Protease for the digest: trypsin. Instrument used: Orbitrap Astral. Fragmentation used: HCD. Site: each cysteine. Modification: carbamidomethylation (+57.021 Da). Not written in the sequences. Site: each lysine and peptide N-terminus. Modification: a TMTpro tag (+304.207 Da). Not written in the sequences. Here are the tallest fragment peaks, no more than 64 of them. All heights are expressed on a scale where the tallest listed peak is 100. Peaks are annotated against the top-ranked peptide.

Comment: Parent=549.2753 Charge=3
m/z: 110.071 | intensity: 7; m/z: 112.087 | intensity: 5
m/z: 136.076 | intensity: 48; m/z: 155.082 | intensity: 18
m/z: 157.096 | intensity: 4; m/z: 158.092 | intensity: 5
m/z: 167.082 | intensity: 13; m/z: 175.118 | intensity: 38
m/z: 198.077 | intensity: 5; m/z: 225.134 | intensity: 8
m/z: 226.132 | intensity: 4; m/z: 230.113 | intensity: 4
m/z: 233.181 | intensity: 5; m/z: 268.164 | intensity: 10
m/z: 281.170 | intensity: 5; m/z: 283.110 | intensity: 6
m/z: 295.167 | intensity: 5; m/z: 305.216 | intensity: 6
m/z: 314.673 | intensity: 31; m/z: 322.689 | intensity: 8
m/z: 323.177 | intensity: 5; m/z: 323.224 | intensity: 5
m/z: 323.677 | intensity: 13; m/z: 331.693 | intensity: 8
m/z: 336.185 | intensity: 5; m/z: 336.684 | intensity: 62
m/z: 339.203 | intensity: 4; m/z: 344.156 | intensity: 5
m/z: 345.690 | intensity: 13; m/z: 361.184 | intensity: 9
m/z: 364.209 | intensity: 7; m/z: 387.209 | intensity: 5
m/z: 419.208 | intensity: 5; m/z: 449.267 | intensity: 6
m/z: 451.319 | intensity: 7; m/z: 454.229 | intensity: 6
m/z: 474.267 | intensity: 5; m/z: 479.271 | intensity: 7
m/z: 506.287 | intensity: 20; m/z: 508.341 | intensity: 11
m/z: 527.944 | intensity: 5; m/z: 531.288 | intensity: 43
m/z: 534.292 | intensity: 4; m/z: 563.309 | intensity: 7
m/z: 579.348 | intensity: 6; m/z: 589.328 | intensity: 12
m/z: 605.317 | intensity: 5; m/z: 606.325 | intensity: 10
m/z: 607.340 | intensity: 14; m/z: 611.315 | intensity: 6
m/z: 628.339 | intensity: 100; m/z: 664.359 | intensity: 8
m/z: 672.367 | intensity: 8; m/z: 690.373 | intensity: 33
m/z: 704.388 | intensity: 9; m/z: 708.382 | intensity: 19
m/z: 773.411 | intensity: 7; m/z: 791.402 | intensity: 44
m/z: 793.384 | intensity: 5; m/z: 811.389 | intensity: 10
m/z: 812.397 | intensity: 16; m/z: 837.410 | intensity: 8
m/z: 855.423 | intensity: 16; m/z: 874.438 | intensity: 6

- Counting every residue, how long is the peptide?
  Peptide length = 13 residues.

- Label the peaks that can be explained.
  175.118,y(1) +R
361.184,y(3) +AD
474.267,y(4) +I
531.288,y(5) +G
628.339,y(6) +P
314.673,y(6)^2+
791.402,y(7) +Y
449.267,b(2) +SG
506.287,b(3) +G
607.340,b(4) +T
708.382,b(5) +T
855.423,b(6) +M[Oxidation]
158.092,y(1)-NH3
344.156,y(3)-NH3
611.315,y(6)-NH3
874.438,y(8)-CH4SO
589.328,b(4)-H2O
690.373,b(5)-H2O
837.410,b(6)-H2O
527.944,precursor-CH4SO^3+
155.082,internal PG
268.164,internal PGI
339.203,internal PGIA
454.229,internal PGIAD
112.087,Imm-R-NH3
136.076,Imm-Y
305.216,whole tag

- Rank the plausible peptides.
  {"SGGTTM[Oxidation]YPGIADR": 0.99}

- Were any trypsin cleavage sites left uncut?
  None were missed.